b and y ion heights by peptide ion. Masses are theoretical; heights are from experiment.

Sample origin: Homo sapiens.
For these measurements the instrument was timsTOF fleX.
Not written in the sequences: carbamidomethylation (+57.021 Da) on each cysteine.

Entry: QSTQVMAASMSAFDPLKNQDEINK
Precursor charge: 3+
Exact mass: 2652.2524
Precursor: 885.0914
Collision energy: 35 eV
mz | Int. % | Ion
----- | ----- | -----
875.427 | 66 | y15^2+
904.419 | 30 | b9
918.943 | 100 | y16^2+
954.453 | 52 | b18^2+
954.462 | 96 | y17^2+
988.506 | 25 | y8
989.981 | 72 | y18^2+
1055.501 | 77 | y19^2+
1105.035 | 25 | y20^2+

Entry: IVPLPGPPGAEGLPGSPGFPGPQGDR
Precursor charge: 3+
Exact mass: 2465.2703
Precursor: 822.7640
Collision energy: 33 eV
mz | Int. % | Ion
----- | ----- | -----
586.278 | 51 | y12^2+
819.897 | 83 | y17^2+
848.408 | 52 | y18^2+
873.421 | 41 | y8
930.443 | 34 | y9
973.971 | 64 | y21^2+
1022.498 | 56 | y22^2+
1027.496 | 100 | y10
1085.599 | 10 | b12
1114.528 | 10 | y11
1127.566 | 84 | y24^2+

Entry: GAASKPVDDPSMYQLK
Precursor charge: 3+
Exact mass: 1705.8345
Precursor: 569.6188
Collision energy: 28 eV
mz | Int. % | Ion
----- | ----- | -----
726.378 | 100 | b8
780.872 | 85 | b15^2+
789.895 | 41 | y14^2+
841.405 | 78 | b9
866.444 | 44 | y7
1025.490 | 48 | b11

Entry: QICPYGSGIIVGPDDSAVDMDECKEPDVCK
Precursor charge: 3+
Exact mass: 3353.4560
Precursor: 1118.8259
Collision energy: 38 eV
mz | Int. % | Ion
----- | ----- | -----
719.318 | 100 | b6
949.384 | 50 | y16^2+
1083.935 | 96 | y19^2+
1133.469 | 38 | y20^2+

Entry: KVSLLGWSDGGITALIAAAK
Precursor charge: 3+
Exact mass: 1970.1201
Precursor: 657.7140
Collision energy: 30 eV
mz | Int. % | Ion
----- | ----- | -----
841.977 | 29 | b17^2+
871.504 | 53 | b8
928.583 | 100 | y10
985.604 | 71 | y11
986.531 | 87 | b9
1043.552 | 91 | b10
1100.573 | 100 | b11
1100.631 | 82 | y12